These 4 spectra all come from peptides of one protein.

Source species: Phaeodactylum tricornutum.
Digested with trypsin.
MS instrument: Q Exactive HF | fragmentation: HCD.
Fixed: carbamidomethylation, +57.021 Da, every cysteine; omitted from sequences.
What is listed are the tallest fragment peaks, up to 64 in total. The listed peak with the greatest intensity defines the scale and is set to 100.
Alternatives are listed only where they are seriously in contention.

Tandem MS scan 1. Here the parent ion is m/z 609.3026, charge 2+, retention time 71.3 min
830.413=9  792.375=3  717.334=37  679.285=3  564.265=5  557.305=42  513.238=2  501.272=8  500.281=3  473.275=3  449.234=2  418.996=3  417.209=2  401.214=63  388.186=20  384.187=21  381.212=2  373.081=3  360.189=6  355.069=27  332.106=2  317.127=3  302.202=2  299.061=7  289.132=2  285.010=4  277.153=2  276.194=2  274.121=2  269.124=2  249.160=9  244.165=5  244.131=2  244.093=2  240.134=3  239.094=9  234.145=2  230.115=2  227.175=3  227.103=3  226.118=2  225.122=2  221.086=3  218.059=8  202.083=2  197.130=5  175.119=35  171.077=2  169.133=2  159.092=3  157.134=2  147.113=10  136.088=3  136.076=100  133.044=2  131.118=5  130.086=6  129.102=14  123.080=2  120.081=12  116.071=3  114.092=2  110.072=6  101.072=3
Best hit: (-17.03)-QLYLCGVPER
Chance of being right: 99%
Other possibilities: none found
Assignments:
175.119,y_1
401.214,y_3
500.281,y_4
557.305,y_5
717.334,y_6
830.413,y_7
225.122,b_2
388.186,b_3
501.272,b_4
384.187,y_3-17
197.130,a_2
360.189,a_3
473.275,a_4
218.059,internal-CG
227.103,internal-PE
249.160,internal-LY-28
274.121,internal-LC
277.153,internal-LY
317.127,internal-CGV
101.072,Imm-Q
133.044,Imm-C(cam)
136.076,Imm-Y

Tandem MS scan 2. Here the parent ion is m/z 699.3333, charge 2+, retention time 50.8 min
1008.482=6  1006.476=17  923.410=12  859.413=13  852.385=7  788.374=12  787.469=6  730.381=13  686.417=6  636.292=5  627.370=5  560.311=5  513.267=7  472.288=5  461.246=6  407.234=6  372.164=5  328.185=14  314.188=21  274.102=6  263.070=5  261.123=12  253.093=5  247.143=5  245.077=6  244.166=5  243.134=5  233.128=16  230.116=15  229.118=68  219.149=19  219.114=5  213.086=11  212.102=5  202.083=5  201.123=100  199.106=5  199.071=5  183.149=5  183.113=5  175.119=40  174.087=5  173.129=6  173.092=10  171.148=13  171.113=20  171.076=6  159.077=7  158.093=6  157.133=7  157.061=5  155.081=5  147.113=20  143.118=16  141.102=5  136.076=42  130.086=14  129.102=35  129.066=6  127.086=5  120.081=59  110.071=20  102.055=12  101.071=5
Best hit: DIVFANTDDM(+15.99)IK
Chance of being right: 99%
Other possibilities: none found
Assignments:
147.113,y_1
407.234,y_3
852.385,y_7
923.410,y_8
229.118,b_2
328.185,b_3
129.102,y_1-18
130.086,y_1-17
788.374,y_7-64
859.413,y_8-64
1006.476,y_9-64
201.123,a_2
120.081,Imm-F

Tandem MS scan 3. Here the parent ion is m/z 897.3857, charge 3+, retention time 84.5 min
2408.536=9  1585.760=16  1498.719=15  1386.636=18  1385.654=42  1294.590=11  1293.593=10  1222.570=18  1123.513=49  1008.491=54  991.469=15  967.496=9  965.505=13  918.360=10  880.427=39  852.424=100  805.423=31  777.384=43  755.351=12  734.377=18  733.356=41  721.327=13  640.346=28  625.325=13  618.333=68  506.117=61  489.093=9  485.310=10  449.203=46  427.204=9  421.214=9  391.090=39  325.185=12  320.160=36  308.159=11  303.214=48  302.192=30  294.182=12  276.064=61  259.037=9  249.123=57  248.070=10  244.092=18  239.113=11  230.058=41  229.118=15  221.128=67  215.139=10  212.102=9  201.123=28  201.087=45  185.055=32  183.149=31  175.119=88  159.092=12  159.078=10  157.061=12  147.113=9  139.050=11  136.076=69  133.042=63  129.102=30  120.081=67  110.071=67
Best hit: CDDDVDFTHSLYVDQFDWEKR
Chance of being right: 99%
Other possibilities: none found
Assignments:
175.119,y_1
303.214,y_2
618.333,y_4
733.356,y_5
880.427,y_6
1008.491,y_7
1123.513,y_8
1222.570,y_9
1385.654,y_10
1498.719,y_11
1585.760,y_12
276.064,b_2
391.090,b_3
506.117,b_4
991.469,y_7-17
133.042,a_1
248.070,a_2
201.123,internal-SL
221.128,internal-FT-28
239.113,internal-TH
244.092,internal-DQ
249.123,internal-FT
110.071,Imm-H
120.081,Imm-F
136.076,Imm-Y
159.092,Imm-W

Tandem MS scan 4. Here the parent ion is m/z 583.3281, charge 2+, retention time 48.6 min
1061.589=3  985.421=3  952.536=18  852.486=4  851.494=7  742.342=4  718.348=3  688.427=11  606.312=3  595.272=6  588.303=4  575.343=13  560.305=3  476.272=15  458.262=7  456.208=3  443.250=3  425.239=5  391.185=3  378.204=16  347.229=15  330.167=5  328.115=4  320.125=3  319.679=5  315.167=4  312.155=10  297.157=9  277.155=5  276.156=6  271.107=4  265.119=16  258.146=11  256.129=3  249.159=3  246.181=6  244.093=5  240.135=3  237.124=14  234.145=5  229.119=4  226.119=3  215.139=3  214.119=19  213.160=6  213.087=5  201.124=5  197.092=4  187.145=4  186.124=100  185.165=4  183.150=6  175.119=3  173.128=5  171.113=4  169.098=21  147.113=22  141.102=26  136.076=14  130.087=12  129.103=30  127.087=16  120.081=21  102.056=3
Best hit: NVTYLVETVK
Chance of being right: 99%
Other possibilities: none found
Assignments:
147.113,y_1
246.181,y_2
347.229,y_3
476.272,y_4
575.343,y_5
688.427,y_6
851.494,y_7
952.536,y_8
214.119,b_2
315.167,b_3
129.103,y_1-18
130.087,y_1-17
458.262,y_4-18
197.092,b_2-17
297.157,b_3-18
186.124,a_2
173.128,internal-VT-28
185.165,internal-LV-28
201.124,internal-VT
213.160,internal-LV
229.119,internal-VE
237.124,internal-TY-28
249.159,internal-YL-28
265.119,internal-TY
277.155,internal-YL
312.155,internal-VET-18
330.167,internal-VET
378.204,internal-TYL
443.250,internal-LVET
102.056,Imm-E
136.076,Imm-Y

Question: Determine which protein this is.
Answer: Aminoacyl-transfer RNA synthetases class-II family profile domain-containing protein (PHATRDRAFT_44902, B7FW24).

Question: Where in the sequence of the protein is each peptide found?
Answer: CDDDVDFTHSLYVDQFDWEKR (128-148), NVTYLVETVK (155-164), DIVFANTDDMIK (190-201), QLYLCGVPER (291-300).

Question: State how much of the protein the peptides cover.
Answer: Coverage = 53/382 residues = 14%.